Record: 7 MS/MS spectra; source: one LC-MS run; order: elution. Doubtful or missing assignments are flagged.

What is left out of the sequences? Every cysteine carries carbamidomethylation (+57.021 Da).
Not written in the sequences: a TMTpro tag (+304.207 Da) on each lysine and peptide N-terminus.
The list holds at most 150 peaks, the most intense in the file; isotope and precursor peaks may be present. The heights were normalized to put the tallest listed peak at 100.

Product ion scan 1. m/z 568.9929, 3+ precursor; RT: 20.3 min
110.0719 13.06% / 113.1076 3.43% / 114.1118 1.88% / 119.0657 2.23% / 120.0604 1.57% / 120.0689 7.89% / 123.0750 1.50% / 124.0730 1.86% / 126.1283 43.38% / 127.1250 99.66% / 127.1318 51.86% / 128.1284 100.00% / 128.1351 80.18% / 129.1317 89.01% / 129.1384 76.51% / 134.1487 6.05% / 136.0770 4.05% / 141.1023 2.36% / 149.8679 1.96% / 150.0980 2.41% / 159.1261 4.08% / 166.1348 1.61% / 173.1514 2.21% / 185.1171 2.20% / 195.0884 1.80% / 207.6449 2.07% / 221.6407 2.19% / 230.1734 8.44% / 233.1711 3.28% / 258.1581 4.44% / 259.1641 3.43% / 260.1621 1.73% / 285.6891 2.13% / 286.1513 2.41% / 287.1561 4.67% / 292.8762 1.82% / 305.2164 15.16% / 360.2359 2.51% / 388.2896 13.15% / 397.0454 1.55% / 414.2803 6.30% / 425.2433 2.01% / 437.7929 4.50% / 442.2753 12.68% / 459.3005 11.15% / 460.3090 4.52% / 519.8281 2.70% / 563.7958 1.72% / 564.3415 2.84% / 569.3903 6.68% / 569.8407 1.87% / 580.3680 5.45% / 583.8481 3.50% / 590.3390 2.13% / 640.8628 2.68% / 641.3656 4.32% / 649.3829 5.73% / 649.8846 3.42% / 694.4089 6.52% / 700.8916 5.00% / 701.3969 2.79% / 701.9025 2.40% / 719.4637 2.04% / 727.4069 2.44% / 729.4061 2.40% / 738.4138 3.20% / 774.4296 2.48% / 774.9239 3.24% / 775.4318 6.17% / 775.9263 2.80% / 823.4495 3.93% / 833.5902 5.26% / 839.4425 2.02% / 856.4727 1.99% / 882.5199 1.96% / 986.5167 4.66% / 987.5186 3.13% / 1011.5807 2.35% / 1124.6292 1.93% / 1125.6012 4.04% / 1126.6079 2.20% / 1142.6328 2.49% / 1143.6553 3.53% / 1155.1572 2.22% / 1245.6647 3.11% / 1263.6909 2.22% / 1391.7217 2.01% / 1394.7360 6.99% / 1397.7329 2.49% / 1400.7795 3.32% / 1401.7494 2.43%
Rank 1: HQAQDLEQK (prob. 0.35)
What each peak is:
ion	m/z
imm. H	110.0719
reporter ion	126.1283
reporter ion	127.1250
reporter ion	127.1318
reporter ion	128.1284
reporter ion	128.1351
reporter ion	129.1317
reporter ion	129.1384
reporter ion	134.1487
b1++	221.6407
cleaved tag	305.2164
a1	414.2803
b1	442.2753
b7++	563.7958
b3	641.3656
y8	1263.6909

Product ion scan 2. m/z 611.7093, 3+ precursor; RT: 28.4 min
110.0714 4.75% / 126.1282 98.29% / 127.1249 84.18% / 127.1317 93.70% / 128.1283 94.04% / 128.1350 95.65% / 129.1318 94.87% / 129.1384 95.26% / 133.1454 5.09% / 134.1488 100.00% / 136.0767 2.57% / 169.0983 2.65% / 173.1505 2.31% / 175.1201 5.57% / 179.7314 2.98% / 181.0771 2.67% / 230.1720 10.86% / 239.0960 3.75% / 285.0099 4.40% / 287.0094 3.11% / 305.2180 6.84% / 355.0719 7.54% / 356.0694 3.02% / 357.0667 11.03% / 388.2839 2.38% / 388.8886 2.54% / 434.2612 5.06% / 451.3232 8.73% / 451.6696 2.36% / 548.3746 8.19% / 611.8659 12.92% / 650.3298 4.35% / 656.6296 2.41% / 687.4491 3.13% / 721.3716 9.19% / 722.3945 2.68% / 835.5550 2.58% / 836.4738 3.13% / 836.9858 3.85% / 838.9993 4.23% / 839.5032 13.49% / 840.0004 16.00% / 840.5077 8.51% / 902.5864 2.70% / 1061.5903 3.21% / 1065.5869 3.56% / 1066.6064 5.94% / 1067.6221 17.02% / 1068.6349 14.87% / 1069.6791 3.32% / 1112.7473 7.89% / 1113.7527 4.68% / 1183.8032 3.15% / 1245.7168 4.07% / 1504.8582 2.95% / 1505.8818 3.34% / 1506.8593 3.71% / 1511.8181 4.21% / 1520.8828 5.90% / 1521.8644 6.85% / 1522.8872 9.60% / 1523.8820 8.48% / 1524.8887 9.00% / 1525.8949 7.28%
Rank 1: ESEAPLVVRPK (prob. 0.98)
Mass error: +2.4 ppm | Backbone bonds with an ion: 5 of 10
What each peak is:
ion	m/z
reporter ion	126.1282
reporter ion	127.1249
reporter ion	127.1317
reporter ion	128.1283
reporter ion	128.1350
reporter ion	129.1318
reporter ion	129.1384
reporter ion	133.1454
reporter ion	134.1488
cleaved tag	305.2180
b1	434.2612
y1	451.3232
y2	548.3746
b3	650.3298
y3-NH3	687.4491
b4	721.3716
y7	1112.7473
y7 iso1	1113.7527
y8	1183.8032

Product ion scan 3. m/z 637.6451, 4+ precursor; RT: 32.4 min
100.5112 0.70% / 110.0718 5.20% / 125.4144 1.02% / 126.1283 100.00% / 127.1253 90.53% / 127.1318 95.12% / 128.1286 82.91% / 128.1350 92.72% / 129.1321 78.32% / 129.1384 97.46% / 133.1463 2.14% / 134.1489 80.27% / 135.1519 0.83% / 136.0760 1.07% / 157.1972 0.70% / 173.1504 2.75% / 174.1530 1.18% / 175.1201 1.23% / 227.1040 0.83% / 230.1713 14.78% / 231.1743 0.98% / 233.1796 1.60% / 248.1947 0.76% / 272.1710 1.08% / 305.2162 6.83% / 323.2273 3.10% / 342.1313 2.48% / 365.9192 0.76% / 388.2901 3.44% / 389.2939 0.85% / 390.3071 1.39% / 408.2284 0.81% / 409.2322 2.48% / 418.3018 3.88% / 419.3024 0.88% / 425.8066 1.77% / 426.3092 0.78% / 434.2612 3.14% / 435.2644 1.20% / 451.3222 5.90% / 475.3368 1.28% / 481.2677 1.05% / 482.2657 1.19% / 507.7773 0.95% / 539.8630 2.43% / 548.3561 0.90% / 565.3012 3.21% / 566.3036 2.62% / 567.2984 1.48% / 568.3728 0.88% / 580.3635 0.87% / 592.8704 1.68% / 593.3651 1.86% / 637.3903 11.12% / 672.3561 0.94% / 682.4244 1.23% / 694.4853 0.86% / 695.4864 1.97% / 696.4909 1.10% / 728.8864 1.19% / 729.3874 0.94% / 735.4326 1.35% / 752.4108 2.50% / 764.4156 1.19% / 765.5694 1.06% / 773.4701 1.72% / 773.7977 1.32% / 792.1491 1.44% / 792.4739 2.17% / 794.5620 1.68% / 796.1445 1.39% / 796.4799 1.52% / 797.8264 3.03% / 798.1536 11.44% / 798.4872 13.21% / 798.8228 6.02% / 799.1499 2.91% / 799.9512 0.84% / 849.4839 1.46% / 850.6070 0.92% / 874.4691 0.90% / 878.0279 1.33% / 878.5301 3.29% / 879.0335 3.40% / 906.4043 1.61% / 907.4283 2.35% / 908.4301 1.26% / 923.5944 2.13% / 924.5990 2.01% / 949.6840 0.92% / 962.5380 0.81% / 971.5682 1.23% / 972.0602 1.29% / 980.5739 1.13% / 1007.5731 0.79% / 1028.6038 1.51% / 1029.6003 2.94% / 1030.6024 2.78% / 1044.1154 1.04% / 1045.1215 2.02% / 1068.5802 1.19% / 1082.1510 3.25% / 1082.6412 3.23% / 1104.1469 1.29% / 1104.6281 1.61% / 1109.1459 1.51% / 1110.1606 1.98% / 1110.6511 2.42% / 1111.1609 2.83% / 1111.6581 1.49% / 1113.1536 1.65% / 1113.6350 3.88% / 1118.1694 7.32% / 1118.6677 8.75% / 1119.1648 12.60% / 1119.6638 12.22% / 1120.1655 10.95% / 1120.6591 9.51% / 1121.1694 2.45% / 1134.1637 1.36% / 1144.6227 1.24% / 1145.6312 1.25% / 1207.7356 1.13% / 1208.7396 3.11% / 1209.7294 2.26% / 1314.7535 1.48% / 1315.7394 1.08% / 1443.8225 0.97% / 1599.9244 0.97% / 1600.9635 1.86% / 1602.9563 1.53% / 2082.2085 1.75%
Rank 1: LKVEGLDKDGEK (prob. 0.99)
Mass error: +3.4 ppm | Backbone bonds with an ion: 9 of 11
What each peak is:
ion	m/z
reporter ion	126.1283
reporter ion	127.1253
reporter ion	127.1318
reporter ion	128.1286
reporter ion	128.1350
reporter ion	129.1321
reporter ion	129.1384
reporter ion	133.1463
reporter ion	134.1489
reporter ion	135.1519
cleaved tag	305.2162
a1	390.3071
b1	418.3018
b1 iso1	419.3024
b2++	425.8066
b2++ iso1	426.3092
y1	451.3222
b3++	475.3368
b4++	539.8630
b5++	568.3728
y2	580.3635
y5++	592.8704
b7++	682.4244
y8++	735.4326
y4	752.4108
y9++	799.9512
y10++	849.4839
b2	850.6070
b3	949.6840

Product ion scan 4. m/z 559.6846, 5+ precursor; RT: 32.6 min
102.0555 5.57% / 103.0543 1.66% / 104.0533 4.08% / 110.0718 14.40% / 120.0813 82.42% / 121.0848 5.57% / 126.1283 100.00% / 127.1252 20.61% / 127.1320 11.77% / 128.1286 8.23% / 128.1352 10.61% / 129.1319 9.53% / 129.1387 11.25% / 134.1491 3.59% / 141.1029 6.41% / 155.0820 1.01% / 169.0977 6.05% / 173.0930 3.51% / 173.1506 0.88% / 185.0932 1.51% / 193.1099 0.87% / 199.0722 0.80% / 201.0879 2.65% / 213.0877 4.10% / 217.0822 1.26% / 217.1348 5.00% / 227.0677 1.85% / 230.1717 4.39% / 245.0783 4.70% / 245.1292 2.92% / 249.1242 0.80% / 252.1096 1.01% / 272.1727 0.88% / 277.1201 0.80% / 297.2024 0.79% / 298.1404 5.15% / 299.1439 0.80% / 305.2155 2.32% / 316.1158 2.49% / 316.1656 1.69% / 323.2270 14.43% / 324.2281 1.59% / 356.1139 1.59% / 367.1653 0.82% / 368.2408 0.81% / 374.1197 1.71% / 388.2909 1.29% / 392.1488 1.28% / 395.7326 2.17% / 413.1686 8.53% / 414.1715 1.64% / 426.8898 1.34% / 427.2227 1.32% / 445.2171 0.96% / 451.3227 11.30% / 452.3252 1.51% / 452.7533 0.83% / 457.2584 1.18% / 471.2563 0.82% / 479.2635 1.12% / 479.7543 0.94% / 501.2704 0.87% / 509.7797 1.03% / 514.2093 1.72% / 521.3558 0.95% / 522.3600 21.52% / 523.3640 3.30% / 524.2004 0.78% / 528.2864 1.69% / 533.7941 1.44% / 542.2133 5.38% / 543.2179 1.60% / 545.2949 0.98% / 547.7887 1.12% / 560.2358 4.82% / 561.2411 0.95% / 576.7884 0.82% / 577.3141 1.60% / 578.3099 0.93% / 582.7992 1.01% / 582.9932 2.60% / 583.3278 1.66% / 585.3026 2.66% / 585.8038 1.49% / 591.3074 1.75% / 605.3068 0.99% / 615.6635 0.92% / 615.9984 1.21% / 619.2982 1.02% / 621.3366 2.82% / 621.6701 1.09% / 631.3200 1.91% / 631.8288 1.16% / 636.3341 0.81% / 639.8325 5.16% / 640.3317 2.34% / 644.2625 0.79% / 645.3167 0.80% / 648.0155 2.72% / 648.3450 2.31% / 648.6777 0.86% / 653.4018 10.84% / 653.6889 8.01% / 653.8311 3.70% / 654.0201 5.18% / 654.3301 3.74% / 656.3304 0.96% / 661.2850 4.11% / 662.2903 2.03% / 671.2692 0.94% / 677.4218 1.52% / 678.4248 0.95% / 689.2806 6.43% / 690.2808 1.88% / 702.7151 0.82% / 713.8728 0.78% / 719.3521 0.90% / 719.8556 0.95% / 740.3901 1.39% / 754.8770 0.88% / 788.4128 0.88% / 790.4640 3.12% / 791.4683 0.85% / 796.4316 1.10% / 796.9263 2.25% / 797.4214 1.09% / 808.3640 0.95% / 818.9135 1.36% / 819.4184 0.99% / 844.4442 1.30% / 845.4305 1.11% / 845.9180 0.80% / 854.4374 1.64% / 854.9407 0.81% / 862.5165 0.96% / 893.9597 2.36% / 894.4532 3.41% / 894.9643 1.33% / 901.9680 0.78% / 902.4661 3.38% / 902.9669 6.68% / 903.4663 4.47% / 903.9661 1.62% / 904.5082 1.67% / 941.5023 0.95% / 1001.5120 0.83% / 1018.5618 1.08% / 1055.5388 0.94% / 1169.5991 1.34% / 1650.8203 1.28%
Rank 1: FPAEDEFPDLSSHNNHMAK (prob. 0.90)
Mass error: +6.7 ppm | Backbone bonds with an ion: 7 of 18
What each peak is:
ion	m/z
imm. E	102.0555
imm. M	104.0533
imm. H	110.0718
imm. F	120.0813
imm. F iso1	121.0848
reporter ion	126.1283
reporter ion	127.1252
reporter ion	127.1320
reporter ion	128.1286
reporter ion	128.1352
reporter ion	129.1319
reporter ion	129.1387
reporter ion	134.1491
internal PA-CO	141.1029
internal PA	169.0977
internal AE-CO	173.0930
internal PD-CO	185.0932
internal AE	201.0879
internal PD	213.0877
internal ED-CO	217.0822
internal FP-CO	217.1348
internal ED-H2O	227.0677
internal ED	245.0783
internal FP	245.1292
internal EF-CO	249.1242
internal HN	252.1096
internal EF	277.1201
internal PAE	298.1404
internal PAE iso1	299.1439
cleaved tag	305.2155
internal AED	316.1158
internal EDE-H2O	356.1139
internal EDE	374.1197
internal DEF	392.1488
y4++	395.7326
internal PAED	413.1686
internal PAED iso1	414.1715
y1	451.3227
y1 iso1	452.3252
y5++	452.7533
y6-NH3++	501.2704
y6++	509.7797
y2	522.3600
y2 iso1	523.3640
internal PAEDE	542.2133
internal PAEDE iso1	543.2179
y7++	578.3099
y3	653.4018
y9-H2O++	656.3304
internal PAEDEF	689.2806
internal PAEDEF iso1	690.2808
y4	790.4640
y4 iso1	791.4683
y12-H2O++	818.9135
y12-H2O++ iso1	819.4184
y5	904.5082
y6-NH3	1001.5120
y6	1018.5618

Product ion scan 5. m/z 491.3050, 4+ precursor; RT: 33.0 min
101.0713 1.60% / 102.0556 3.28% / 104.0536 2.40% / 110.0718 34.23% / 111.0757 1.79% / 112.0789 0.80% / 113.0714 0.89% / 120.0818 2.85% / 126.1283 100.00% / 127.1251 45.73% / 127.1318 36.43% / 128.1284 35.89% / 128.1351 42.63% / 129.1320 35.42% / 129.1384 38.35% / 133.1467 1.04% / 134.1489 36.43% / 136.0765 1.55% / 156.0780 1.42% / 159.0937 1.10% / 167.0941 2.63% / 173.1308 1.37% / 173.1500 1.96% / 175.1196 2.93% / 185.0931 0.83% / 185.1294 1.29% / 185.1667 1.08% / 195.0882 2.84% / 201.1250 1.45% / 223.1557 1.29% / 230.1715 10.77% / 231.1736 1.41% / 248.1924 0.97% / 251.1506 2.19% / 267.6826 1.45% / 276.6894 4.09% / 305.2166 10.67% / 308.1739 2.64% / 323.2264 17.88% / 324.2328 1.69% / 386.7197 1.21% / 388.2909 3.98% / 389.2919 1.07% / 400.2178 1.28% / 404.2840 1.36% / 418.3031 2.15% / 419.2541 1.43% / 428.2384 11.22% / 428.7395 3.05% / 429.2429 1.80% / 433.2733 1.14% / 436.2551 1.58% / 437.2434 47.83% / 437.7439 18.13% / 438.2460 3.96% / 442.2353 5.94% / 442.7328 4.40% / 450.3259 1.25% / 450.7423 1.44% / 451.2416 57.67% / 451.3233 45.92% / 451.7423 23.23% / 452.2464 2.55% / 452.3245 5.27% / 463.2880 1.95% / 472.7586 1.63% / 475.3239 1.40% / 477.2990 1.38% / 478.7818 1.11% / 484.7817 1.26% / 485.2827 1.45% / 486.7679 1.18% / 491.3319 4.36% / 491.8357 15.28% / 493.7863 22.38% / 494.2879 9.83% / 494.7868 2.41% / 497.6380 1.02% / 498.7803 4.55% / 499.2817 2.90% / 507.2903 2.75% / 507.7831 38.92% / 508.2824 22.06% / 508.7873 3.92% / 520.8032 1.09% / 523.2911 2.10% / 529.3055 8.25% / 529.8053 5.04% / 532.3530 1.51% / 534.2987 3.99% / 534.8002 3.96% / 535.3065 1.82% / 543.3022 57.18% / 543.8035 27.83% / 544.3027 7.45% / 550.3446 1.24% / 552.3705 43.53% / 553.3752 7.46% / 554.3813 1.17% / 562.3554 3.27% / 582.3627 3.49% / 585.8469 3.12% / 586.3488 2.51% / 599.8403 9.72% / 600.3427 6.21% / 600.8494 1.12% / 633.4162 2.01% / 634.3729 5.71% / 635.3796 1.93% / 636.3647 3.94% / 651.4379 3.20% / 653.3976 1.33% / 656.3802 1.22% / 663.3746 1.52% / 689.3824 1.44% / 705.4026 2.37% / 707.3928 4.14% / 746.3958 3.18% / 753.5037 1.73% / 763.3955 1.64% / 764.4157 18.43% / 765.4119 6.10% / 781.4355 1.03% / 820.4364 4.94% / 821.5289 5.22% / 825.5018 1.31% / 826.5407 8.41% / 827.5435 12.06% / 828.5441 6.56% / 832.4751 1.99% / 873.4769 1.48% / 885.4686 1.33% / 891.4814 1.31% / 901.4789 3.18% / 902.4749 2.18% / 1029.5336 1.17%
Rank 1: ETTAGHLALLVTK (prob. 0.99)
Mass error: +5.2 ppm | Backbone bonds with an ion: 9 of 12
What each peak is:
ion	m/z
imm. E	102.0556
imm. H	110.0718
imm. H iso1	111.0757
reporter ion	126.1283
reporter ion	127.1251
reporter ion	127.1318
reporter ion	128.1284
reporter ion	128.1351
reporter ion	129.1320
reporter ion	129.1384
reporter ion	133.1467
reporter ion	134.1489
internal GH-CO	167.0941
internal VT-CO	173.1308
internal LA	185.1294
internal GH	195.0882
internal VT	201.1250
internal HL-CO	223.1557
internal HL	251.1506
y2-H2O++	267.6826
y2++	276.6894
cleaved tag	305.2166
internal GHL	308.1739
b6-H2O++	442.2353
b6-H2O++ iso1	442.7328
b6++	451.2416
y1	451.3233
b6++ iso1	451.7423
b6++ iso2	452.2464
y1 iso1	452.3245
b7-H2O++	498.7803
b7-H2O++ iso1	499.2817
b7++	507.7831
b7++ iso1	508.2824
b7++ iso2	508.7873
b8-H2O++	534.2987
b8-H2O++ iso1	534.8002
b8-H2O++ iso2	535.3065
b8++	543.3022
b8++ iso1	543.8035
b8++ iso2	544.3027
y2	552.3705
y2 iso1	553.3752
y2 iso2	554.3813
b9++	599.8403
b9++ iso1	600.3427
b9++ iso2	600.8494
y3	651.4379
b10++	656.3802
b4-H2O	689.3824
b4	707.3928
b5	764.4157
a6	873.4769
b6	901.4789
b6 iso1	902.4749
Further peaks fit a co-eluting peptide: LTDADAMK, charge 3, m/z 491.62; its peaks: y2 582.3627, b3 634.3729, y3 653.3976, b5 820.4364, b6 891.4814

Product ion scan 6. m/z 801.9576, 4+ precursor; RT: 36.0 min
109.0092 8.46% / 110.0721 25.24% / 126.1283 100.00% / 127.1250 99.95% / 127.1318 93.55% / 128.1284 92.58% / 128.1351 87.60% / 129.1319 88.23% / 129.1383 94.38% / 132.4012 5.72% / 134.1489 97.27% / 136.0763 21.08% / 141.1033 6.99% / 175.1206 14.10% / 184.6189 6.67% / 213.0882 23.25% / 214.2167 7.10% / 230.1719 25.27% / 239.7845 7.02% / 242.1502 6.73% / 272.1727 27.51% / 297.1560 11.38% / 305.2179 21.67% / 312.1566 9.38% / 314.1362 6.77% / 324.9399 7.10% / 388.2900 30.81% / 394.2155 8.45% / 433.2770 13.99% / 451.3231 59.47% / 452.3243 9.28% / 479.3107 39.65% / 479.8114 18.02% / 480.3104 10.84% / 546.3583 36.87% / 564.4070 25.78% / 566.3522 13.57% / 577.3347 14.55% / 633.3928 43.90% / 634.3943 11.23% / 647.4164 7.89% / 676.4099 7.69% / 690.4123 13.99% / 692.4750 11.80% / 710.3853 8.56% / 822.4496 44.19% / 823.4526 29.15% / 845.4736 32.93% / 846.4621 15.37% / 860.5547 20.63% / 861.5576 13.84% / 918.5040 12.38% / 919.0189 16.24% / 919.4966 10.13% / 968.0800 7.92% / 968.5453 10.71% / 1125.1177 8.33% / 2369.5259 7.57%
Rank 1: GAISPDVESQDKVPDTPPAQLK (prob. 0.90)
Mass error: +4.8 ppm | Backbone bonds with an ion: 10 of 21
What each peak is:
ion	m/z
reporter ion	126.1283
reporter ion	127.1250
reporter ion	127.1318
reporter ion	128.1284
reporter ion	128.1351
reporter ion	129.1319
reporter ion	129.1383
reporter ion	134.1489
internal PD	213.0882
internal QL	242.1502
internal PAQ	297.1560
cleaved tag	305.2179
internal PDV	312.1566
internal PDT	314.1362
b2	433.2770
y1	451.3231
y1 iso1	452.3243
y6++	479.3107
y6++ iso1	479.8114
y6++ iso2	480.3104
b3	546.3583
y2	564.4070
b4	633.3928
b4 iso1	634.3943
y10-H2O++	676.4099
y3	692.4750
b6	845.4736
y5	860.5547
y5 iso1	861.5576
b12++	918.5040

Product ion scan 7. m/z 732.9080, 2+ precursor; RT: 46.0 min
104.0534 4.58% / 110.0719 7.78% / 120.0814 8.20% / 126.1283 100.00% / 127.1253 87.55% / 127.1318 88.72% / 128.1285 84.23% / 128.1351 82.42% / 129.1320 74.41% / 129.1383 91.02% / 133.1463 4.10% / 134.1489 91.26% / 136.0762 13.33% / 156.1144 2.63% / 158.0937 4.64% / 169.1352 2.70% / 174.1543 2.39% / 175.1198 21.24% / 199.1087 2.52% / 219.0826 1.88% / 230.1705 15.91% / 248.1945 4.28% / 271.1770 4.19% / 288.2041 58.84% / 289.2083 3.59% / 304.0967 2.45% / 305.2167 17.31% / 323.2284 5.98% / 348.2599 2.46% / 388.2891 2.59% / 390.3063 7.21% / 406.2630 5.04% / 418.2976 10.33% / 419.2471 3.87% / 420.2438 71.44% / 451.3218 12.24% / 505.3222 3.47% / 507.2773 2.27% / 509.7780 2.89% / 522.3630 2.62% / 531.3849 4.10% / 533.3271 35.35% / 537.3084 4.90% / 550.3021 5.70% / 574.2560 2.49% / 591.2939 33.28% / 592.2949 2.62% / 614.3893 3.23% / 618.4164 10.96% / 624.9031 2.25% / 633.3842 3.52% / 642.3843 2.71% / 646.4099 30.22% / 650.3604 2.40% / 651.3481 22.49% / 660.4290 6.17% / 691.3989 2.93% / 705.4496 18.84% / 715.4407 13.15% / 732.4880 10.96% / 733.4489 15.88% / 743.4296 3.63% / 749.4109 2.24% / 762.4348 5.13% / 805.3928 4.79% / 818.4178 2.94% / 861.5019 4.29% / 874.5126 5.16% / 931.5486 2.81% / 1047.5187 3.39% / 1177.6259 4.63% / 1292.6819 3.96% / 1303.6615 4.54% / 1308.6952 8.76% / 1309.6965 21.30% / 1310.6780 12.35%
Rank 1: IIEVDGMDLR (prob. 0.99)
Mass error: +2.5 ppm | Backbone bonds with an ion: 7 of 9
What each peak is:
ion	m/z
imm. M	104.0534
reporter ion	126.1283
reporter ion	127.1253
reporter ion	127.1318
reporter ion	128.1285
reporter ion	128.1351
reporter ion	129.1320
reporter ion	129.1383
reporter ion	133.1463
reporter ion	134.1489
y1-NH3	158.0937
y1	175.1198
y2-NH3	271.1770
y2	288.2041
y2 iso1	289.2083
internal DGM	304.0967
cleaved tag	305.2167
a1	390.3063
b1	418.2976
b2	531.3849
y5	591.2939
y5 iso1	592.2949
b3	660.4290
y7	805.3928
b6	931.5486
y9	1047.5187

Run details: Source organism: Mus musculus. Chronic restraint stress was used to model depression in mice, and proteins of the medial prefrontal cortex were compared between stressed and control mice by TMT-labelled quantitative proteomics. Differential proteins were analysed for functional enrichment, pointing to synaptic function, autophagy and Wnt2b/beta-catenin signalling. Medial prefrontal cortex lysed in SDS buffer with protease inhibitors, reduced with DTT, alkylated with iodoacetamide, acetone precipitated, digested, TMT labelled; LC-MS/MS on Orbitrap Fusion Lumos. Sample conditions: material: medial prefrontal cortex. The enzyme used for digestion was trypsin. Instrument | Orbitrap Fusion Lumos.